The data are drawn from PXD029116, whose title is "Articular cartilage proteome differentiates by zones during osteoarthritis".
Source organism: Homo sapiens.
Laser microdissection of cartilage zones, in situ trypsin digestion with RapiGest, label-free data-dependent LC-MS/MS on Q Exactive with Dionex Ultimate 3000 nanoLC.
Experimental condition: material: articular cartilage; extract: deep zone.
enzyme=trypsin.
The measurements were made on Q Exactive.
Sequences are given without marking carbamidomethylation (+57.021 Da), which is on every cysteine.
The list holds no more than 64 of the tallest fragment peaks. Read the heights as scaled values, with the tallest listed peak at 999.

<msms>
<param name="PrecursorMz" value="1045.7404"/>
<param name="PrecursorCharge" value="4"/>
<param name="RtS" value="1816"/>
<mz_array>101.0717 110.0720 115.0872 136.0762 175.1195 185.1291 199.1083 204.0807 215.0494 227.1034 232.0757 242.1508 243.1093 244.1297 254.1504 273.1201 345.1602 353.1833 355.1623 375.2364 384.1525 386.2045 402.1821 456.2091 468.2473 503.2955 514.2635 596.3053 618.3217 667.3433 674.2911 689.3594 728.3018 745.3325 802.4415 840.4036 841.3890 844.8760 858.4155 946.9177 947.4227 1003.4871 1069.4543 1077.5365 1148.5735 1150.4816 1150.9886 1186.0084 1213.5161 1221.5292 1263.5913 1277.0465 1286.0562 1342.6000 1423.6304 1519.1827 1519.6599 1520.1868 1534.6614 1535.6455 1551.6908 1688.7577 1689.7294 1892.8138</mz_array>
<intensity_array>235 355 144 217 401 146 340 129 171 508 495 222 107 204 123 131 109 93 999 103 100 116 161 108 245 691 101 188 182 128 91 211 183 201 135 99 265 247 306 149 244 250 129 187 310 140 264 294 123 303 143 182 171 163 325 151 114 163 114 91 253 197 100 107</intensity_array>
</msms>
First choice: ACLQNSAIIATPEQLQAAYEDGFHQCDAGW(diox)LADQTVR [90%]
Molecular formula: C178H271N51O62S2
Calculated mass: 4178.9062 Da
Mass error: +6.3 ppm
Intensity explained: 85%
Bonds covered: 22 of 36
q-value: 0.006
From protein: Aggrecan core protein (ACAN, P16112)
Species: Homo sapiens
Fragment matches: 101.0717 is Imm-Q; 110.0720 is Imm-H; 136.0762 is Imm-Y; 175.1195 is y1; 185.1291 is internal AI; 199.1083 is internal TP; 204.0807 is a2; 227.1034 is internal PE; 232.0757 is b2; 242.1508 is internal LQ; 243.1093 is internal QN; 273.1201 is internal NSA; 345.1602 is b3; 355.1623 is internal PEQ; 375.2364 is y3; 386.2045 is internal NSAI; 402.1821 is internal CLQ; 456.2091 is internal TPEQ; 468.2473 is internal PEQL; 503.2955 is y4; 596.3053 is internal PEQLQ; 618.3217 is y5; 667.3433 is internal PEQLQA; 674.2911 is b6; 689.3594 is y6; 728.3018 is b7-NH3; 745.3325 is b7; 802.4415 is y7; 840.4036 is b8-H2O; 841.3890 is b8-NH3; 844.8760 is y14++; 858.4155 is b8; 946.9177 is y16++; 947.4227 is y16++ iso1; 1003.4871 is y8-NH3; 1077.5365 is y9; 1148.5735 is y10; 1150.4816 is y19++; 1150.9886 is y19++ iso1; 1186.0084 is y20++; 1221.5292 is y21++; 1263.5913 is y11; 1277.0465 is y22-NH3++; 1423.6304 is y12; 1519.1827 is y26++; 1534.6614 is y13-NH3; 1551.6908 is y13; 1688.7577 is y14